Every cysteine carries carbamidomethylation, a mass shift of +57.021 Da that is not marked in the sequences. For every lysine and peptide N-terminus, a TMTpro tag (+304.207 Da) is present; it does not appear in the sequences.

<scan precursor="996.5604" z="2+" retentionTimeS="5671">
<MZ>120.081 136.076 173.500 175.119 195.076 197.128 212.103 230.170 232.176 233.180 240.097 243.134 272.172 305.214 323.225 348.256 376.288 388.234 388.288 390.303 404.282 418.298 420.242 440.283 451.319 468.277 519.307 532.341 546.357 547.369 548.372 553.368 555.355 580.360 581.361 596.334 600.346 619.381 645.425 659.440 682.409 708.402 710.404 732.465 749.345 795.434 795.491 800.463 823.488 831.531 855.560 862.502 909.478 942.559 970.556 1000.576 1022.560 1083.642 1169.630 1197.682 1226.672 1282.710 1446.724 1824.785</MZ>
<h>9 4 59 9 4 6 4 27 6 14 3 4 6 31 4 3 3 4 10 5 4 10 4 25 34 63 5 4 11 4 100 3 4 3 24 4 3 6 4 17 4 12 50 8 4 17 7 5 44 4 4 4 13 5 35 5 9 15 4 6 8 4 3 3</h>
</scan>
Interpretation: YIELFLNSCPK
Estimated confidence: high
Elemental formula: C80[13C]14H148N16[15N]4O24S | Monoisotopic mass: 1991.1047 Da | Mass error: +0.8 ppm | Share of listed intensity explained: 64% | Backbone bonds with an ion: 10 of 10 | From protein: G-rich sequence factor 1 (Grsf1, A0A8I6G4I5) | Location: 613-623 | Precursor neutral mass: 1991.106 Da
Peak annotations: imm. F (120.08) | imm. Y (136.08) | internal IE (243.13) | cleaved tag (305.21) | a1 (440.28) | y1 (451.32) | b1 (468.28) | y2 (548.37) | a2 (553.37) | b2 (581.36) | a3 (682.41) | y3 (708.40) | b3 (710.40) | y4 (795.43) | a4 (795.49) | b4 (823.49) | y5 (909.48) | a5 (942.56) | b5 (970.56) | y6 (1022.56) | b6 (1083.64) | y7 (1169.63) | b7 (1197.68) | y8 (1282.71)

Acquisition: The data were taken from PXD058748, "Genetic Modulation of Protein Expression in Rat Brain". Sample species: Rattus norvegicus. The sample: material: whole brain. Peptides were generated by digestion with trypsin. Instrument and fragmentation method: Orbitrap Fusion, HCD.